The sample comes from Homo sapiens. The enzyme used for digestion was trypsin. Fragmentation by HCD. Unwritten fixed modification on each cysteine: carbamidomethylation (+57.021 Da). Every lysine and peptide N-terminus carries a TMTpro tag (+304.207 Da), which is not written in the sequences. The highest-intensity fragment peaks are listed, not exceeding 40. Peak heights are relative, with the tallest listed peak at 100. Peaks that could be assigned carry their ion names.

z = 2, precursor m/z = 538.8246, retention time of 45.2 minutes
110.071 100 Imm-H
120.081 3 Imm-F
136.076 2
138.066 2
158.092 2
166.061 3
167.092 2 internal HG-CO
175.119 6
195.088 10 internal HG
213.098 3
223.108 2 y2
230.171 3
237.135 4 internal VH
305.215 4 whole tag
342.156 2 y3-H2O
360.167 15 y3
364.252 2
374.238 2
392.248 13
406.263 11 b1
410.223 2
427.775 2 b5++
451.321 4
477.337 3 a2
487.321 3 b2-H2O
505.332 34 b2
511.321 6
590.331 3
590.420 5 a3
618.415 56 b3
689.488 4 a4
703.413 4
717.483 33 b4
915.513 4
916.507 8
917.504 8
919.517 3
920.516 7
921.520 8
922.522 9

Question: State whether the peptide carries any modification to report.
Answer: Negative.

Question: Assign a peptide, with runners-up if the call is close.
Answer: TVIVHGF [very likely]

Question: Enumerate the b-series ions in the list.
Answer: b1, b2, b3, b4 and b5.

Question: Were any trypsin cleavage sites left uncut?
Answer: No.